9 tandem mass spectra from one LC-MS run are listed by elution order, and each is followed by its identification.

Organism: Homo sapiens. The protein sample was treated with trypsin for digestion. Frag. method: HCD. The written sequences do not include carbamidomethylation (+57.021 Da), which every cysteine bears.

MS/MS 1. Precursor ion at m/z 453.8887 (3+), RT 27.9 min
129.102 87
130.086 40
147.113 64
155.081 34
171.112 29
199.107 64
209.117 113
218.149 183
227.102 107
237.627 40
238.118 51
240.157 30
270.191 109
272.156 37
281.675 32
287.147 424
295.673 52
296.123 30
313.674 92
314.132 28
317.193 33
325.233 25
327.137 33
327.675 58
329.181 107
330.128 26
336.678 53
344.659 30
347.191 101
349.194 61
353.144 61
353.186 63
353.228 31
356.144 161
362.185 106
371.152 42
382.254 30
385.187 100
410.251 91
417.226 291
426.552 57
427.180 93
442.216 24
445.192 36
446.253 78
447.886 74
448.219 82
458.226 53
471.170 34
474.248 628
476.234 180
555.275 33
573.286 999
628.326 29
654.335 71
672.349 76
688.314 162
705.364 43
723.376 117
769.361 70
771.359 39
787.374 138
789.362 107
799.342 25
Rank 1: RLM(ox)GPTDPEEAK, very high
Theoretical neutral mass: 1358.6500 Da
Precursor mass error: -4.2 ppm
Explained intensity: 85%
Protein: Thioredoxin domain-containing protein 3 (NME8, Q8N427)
Organism: Homo sapiens
Peak identities:
- 147.113: y1
- 218.149: y2
- 347.191: y3
- 476.234: y4
- 573.286: y5
- 287.147: y5++
- 688.314: y6
- 344.659: y6++
- 789.362: y7
- 270.191: b2
- 417.226: b3
- 209.117: b3++
- 474.248: b4
- 237.627: b4++
- 672.349: b6
- 336.678: b6++
- 787.374: b7
- 129.102: y1-H2O
- 130.086: y1-NH3
- 329.181: y3-H2O
- 458.226: y4-H2O
- 555.275: y5-H2O
- 353.228: b3-CH4SO
- 410.251: b4-CH4SO
- 654.335: b6-H2O
- 327.675: b6-H2O++
- 723.376: b7-CH4SO
- 769.361: b7-H2O
- 385.187: b7-H2O++
- 446.253: a4
- 447.886: prec-H2O+++
- 155.081: int GP
- 171.112: int PT-CO
- 199.107: int PT
- 227.102: int PE
- 296.123: int PTD-H2O
- 314.132: int PTD
- 330.128: int EEA
- 356.144: int PEE
- 371.152: int GPTD
- 427.180: int PEEA
- 471.170: int DPEE
- 448.219: prec-H2O+++ M+1

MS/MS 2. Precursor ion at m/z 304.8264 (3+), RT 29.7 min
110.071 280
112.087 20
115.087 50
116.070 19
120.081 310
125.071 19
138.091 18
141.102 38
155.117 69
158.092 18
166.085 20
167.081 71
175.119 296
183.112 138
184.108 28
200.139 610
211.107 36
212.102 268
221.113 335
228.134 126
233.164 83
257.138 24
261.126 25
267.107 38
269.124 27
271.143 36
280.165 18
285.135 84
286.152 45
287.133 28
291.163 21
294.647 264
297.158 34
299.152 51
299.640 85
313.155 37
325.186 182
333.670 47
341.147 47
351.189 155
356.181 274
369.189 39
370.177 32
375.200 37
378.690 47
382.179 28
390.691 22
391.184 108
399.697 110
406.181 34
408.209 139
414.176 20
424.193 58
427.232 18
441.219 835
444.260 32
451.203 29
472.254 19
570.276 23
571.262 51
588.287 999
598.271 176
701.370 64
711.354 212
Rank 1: PNLFHER, very high
Theoretical neutral mass: 911.4613 Da
Precursor mass error: -4.4 ppm
Explained intensity: 74%
Protein: Thioredoxin domain-containing protein 3 (NME8, Q8N427)
Organism: Homo sapiens
Peak identities:
- 175.119: y1
- 441.219: y3
- 221.113: y3++
- 588.287: y4
- 294.647: y4++
- 701.370: y5
- 351.189: y5++
- 408.209: y6++
- 212.102: b2
- 325.186: b3
- 472.254: b4
- 158.092: y1-NH3
- 286.152: y2-H2O
- 287.133: y2-NH3
- 424.193: y3-NH3
- 570.276: y4-H2O
- 571.262: y4-NH3
- 399.697: y6-NH3++
- 184.108: a2
- 444.260: a4
- 299.152: prec-NH3+++
- 200.139: int NL-CO
- 228.134: int NL
- 257.138: int FH-CO
- 267.107: int HE
- 285.135: int FH
- 375.200: int NLF
- 414.176: int FHE
- 110.071: Imm-H
- 112.087: Imm-R-NH3
- 120.081: Imm-F

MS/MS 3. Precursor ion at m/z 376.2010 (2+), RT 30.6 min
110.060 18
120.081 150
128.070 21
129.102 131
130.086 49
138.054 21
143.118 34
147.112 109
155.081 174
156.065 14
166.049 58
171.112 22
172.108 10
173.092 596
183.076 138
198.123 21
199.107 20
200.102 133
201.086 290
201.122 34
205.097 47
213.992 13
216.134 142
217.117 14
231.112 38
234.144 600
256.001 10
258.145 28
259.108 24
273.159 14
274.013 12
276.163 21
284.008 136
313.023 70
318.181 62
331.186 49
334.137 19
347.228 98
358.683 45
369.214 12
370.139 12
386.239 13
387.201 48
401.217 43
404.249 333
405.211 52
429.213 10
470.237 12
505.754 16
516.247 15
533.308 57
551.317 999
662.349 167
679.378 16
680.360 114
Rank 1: AQ(deam)FGISK, very high
Theoretical neutral mass: 750.3912 Da
Precursor mass error: -5.0 ppm
Explained intensity: 80%
Protein: Thioredoxin domain-containing protein 3 (NME8, Q8N427)
Organism: Homo sapiens
Peak identities:
- 147.112: y1
- 234.144: y2
- 347.228: y3
- 404.249: y4
- 551.317: y5
- 276.163: y5++
- 680.360: y6
- 201.086: b2
- 129.102: y1-H2O
- 130.086: y1-NH3
- 216.134: y2-H2O
- 217.117: y2-NH3
- 386.239: y4-H2O
- 533.308: y5-H2O
- 662.349: y6-H2O
- 183.076: b2-H2O
- 173.092: a2
- 143.118: int GI-CO
- 171.112: int GI
- 201.122: int IS
- 205.097: int FG
- 258.145: int GIS
- 318.181: int FGI
- 334.137: int Q(deam)FG
- 405.211: int FGIS
- 120.081: Imm-F

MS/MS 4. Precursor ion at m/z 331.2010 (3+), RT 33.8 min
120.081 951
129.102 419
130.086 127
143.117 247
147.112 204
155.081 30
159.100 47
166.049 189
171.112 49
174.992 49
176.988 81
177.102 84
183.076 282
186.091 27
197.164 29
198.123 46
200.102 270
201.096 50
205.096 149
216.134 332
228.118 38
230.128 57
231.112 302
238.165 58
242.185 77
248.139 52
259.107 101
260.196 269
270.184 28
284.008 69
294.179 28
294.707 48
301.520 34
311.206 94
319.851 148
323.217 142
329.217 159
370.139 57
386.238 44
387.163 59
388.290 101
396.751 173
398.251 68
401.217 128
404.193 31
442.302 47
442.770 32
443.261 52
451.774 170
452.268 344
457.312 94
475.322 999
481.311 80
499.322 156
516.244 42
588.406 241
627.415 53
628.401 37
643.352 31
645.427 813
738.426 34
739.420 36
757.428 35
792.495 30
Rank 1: AQFGISKLK, very high
Theoretical neutral mass: 990.5862 Da
Precursor mass error: -5.1 ppm
Explained intensity: 77%
Protein: Thioredoxin domain-containing protein 3 (NME8, Q8N427)
Organism: Homo sapiens
Peak identities:
- 147.112: y1
- 260.196: y2
- 388.290: y3
- 475.322: y4
- 238.165: y4++
- 588.406: y5
- 294.707: y5++
- 645.427: y6
- 323.217: y6++
- 792.495: y7
- 396.751: y7++
- 200.102: b2
- 404.193: b4
- 129.102: y1-H2O
- 130.086: y1-NH3
- 242.185: y2-H2O
- 457.312: y4-H2O
- 627.415: y6-H2O
- 628.401: y6-NH3
- 451.774: y8-H2O++
- 452.268: y8-NH3++
- 183.076: b2-NH3
- 387.163: b4-NH3
- 143.117: int GI-CO
- 171.112: int GI
- 177.102: int FG-CO
- 198.123: int SK-H2O
- 205.096: int FG
- 216.134: int SK
- 311.206: int ISK-H2O
- 329.217: int ISK
- 386.238: int GISK
- 442.302: int ISKL
- 120.081: Imm-F

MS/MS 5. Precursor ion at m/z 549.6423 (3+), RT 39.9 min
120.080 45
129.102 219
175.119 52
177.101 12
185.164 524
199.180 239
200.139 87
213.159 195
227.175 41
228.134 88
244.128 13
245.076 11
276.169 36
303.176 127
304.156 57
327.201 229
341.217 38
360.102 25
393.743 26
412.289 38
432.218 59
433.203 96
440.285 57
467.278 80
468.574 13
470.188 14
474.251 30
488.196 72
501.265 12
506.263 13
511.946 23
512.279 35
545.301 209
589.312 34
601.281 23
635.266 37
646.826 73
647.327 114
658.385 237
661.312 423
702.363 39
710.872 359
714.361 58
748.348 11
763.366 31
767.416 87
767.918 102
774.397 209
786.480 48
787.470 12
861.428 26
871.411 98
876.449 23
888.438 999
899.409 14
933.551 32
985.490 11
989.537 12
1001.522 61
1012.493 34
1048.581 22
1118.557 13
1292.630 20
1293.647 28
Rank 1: IIKDEDFKILEQR, very high
Theoretical neutral mass: 1645.9039 Da
Precursor mass error: +0.7 ppm
Explained intensity: 38%
Protein: Thioredoxin domain-containing protein 3 (NME8, Q8N427)
Organism: Homo sapiens
Peak identities:
- 175.119: y1
- 303.176: y2
- 432.218: y3
- 545.301: y4
- 658.385: y5
- 786.480: y6
- 393.743: y6++
- 933.551: y7
- 467.278: y7++
- 1048.581: y8
- 589.312: y9++
- 1292.630: y10
- 646.826: y10++
- 710.872: y11++
- 474.251: y11+++
- 767.416: y12++
- 511.946: y12+++
- 227.175: b2
- 714.361: b6
- 861.428: b7
- 989.537: b8
- 702.363: y11-NH3++
- 199.180: a2
- 360.102: int DED
- 488.196: int KDED
- 120.080: Imm-F
- 512.279: y12+++ M+1
- 647.327: y10++ M+1
- 767.918: y12++ M+1

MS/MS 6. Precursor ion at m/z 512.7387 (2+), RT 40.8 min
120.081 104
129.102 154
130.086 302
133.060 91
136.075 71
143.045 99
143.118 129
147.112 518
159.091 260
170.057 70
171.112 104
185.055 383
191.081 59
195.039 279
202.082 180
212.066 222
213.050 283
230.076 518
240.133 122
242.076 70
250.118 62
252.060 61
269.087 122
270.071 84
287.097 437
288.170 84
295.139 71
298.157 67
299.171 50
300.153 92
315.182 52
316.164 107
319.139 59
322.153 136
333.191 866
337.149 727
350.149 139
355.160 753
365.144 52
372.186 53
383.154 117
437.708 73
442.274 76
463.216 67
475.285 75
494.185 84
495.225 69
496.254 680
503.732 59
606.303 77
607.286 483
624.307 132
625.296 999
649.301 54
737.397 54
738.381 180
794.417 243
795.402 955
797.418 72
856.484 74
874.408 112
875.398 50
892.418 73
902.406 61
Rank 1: DNGLQ(deam)YWK, very high
Theoretical neutral mass: 1023.4662 Da
Precursor mass error: -3.2 ppm
Explained intensity: 64%
Protein: Thioredoxin domain-containing protein 3 (NME8, Q8N427)
Organism: Homo sapiens
Peak identities:
- 147.112: y1
- 333.191: y2
- 496.254: y3
- 625.296: y4
- 738.381: y5
- 795.402: y6
- 230.076: b2
- 287.097: b3
- 129.102: y1-H2O
- 130.086: y1-NH3
- 315.182: y2-H2O
- 316.164: y2-NH3
- 607.286: y4-H2O
- 892.418: y7-NH3
- 212.066: b2-H2O
- 213.050: b2-NH3
- 269.087: b3-H2O
- 270.071: b3-NH3
- 383.154: b4-NH3
- 202.082: a2
- 503.732: prec-H2O++
- 143.118: int GL-CO
- 171.112: int GL
- 300.153: int GLQ(deam)
- 322.153: int YW-CO
- 350.149: int YW
- 463.216: int GLQ(deam)Y
- 136.075: Imm-Y
- 159.091: Imm-W

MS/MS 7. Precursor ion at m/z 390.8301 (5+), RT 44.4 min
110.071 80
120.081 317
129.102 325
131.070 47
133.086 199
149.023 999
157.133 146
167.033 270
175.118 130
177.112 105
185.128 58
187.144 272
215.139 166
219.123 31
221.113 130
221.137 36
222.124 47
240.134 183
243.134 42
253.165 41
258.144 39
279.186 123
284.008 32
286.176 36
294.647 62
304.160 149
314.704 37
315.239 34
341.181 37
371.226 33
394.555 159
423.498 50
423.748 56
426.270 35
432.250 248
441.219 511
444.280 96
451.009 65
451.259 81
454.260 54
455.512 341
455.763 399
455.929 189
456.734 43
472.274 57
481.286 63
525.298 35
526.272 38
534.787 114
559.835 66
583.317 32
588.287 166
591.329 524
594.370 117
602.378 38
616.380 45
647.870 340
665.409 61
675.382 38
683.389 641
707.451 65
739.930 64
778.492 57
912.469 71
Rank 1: LEKTLALLRPNLFHER, very high
Theoretical neutral mass: 1949.1211 Da
Precursor mass error: -3.6 ppm
Explained intensity: 56%
Protein: Thioredoxin domain-containing protein 3 (NME8, Q8N427)
Organism: Homo sapiens
Peak identities:
- 175.118: y1
- 304.160: y2
- 441.219: y3
- 221.113: y3++
- 588.287: y4
- 294.647: y4++
- 912.469: y7
- 456.734: y7++
- 534.787: y8++
- 591.329: y9++
- 394.555: y9+++
- 647.870: y10++
- 432.250: y10+++
- 683.389: y11++
- 455.929: y11+++
- 739.930: y12++
- 243.134: b2
- 371.226: b3
- 472.274: b4
- 526.272: y8-NH3++
- 177.112: b3-H2O++
- 454.260: b4-H2O
- 616.380: b11-H2O++
- 215.139: a2
- 444.280: a4
- 157.133: int LA-CO
- 185.128: int LA
- 240.134: int EK-H2O
- 258.144: int EK
- 286.176: int TLA
- 481.286: int LRPN
- 110.071: Imm-H
- 120.081: Imm-F

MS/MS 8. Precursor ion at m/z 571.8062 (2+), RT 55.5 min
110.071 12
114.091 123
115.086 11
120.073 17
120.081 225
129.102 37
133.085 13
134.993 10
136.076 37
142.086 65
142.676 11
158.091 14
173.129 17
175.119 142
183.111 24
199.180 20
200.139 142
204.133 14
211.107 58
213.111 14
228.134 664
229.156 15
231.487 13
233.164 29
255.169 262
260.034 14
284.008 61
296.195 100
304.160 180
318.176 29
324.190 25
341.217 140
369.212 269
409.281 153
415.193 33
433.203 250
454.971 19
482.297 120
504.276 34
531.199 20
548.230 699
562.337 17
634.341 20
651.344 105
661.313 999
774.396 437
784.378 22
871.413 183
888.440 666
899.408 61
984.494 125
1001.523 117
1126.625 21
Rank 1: (ac)-VINLIDEER, very high
Theoretical neutral mass: 1141.5979 Da
Precursor mass error: -0.0 ppm
Explained intensity: 82%
Protein: Thioredoxin domain-containing protein 3 (NME8, Q8N427)
Organism: Homo sapiens
Peak identities:
- 175.119: y1
- 304.160: y2
- 433.203: y3
- 548.230: y4
- 661.313: y5
- 774.396: y6
- 888.440: y7
- 1001.523: y8
- 142.086: b1
- 255.169: b2
- 369.212: b3
- 482.297: b4
- 158.091: y1-NH3
- 415.193: y3-H2O
- 531.199: y4-NH3
- 871.413: y7-NH3
- 984.494: y8-NH3
- 114.091: a1
- 341.217: a3
- 200.139: int IN-CO
- 228.134: int IN

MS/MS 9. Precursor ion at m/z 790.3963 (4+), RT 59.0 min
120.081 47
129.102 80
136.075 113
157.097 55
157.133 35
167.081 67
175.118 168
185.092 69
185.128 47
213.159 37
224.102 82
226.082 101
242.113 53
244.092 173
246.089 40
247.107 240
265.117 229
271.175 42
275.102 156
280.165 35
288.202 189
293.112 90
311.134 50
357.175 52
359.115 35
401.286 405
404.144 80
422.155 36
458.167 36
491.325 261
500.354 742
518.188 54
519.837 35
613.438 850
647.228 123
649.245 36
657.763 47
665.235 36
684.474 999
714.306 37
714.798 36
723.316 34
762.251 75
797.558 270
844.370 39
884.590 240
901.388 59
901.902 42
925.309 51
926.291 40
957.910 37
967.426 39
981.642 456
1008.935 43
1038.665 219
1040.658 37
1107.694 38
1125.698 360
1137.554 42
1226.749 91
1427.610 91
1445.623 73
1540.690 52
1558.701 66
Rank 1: EYENEDYFNKLIENMTSGPSLALVLLR, very high
Theoretical neutral mass: 3157.5642 Da
Precursor mass error: -2.6 ppm
Explained intensity: 90%
Protein: Thioredoxin domain-containing protein 3 (NME8, Q8N427)
Organism: Homo sapiens
Peak identities:
- 175.118: y1
- 288.202: y2
- 401.286: y3
- 500.354: y4
- 613.438: y5
- 684.474: y6
- 797.558: y7
- 884.590: y8
- 981.642: y9
- 491.325: y9++
- 1038.665: y10
- 519.837: y10++
- 1125.698: y11
- 1226.749: y12
- 293.112: b2
- 422.155: b3
- 665.235: b5
- 1445.623: b11
- 723.316: b11++
- 1558.701: b12
- 844.370: b13++
- 271.175: y2-NH3
- 1107.694: y11-H2O
- 275.102: b2-H2O
- 404.144: b3-H2O
- 518.188: b4-H2O
- 647.228: b5-H2O
- 762.251: b6-H2O
- 657.763: b10-H2O++
- 1427.610: b11-H2O
- 714.306: b11-H2O++
- 714.798: b11-NH3++
- 1540.690: b12-H2O
- 957.910: b15-H2O++
- 1008.935: b16-NH3++
- 265.117: a2
- 157.097: int PS-CO
- 157.133: int LA-CO
- 167.081: int PS-H2O
- 185.092: int PS
- 185.128: int LA
- 213.159: int LV
- 224.102: int SGP-H2O
- 226.082: int EN-H2O
- 242.113: int SGP
- 244.092: int EN
- 246.089: int NM
- 357.175: int IEN
- 120.081: Imm-F
- 136.075: Imm-Y